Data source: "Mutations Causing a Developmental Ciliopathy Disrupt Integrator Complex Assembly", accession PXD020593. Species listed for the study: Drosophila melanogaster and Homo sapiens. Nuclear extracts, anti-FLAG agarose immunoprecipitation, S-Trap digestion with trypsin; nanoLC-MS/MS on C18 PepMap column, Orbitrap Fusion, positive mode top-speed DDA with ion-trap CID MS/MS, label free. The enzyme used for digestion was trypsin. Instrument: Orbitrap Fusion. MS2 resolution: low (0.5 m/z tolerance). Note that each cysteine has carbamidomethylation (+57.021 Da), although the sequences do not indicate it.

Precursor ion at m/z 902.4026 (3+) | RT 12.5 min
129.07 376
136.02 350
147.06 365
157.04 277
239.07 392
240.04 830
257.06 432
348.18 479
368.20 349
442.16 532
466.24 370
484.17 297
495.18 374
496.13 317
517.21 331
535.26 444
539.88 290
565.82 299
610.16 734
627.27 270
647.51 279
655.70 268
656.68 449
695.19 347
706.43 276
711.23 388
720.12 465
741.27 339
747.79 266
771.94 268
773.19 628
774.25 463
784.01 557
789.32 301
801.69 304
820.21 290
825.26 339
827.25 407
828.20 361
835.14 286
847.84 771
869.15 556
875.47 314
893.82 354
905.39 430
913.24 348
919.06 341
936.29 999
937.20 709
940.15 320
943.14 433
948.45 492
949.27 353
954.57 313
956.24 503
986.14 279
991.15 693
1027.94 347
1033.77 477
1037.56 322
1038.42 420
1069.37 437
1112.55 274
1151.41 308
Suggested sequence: ASQSHSSYTEQSQSQLQSEQYSSK
Confidence: 90%
Alternatives: none
Formula: C110H169N33O47
Calculated mass: 2704.1849 Da
Mass error: +0.4 ppm
Explained intensity: 15%
Backbone bonds with an ion: 8 of 23
Observed mass: 2704.186 Da
Fragment matches:
129.07	y1-H2O
136.02	Imm-Y
147.06	y1
484.17	y4
539.88	b10^2+
647.51	b12^2+
711.23	b13^2+
741.27	y6
875.47	b16^2+
956.24	y8
1069.37	y9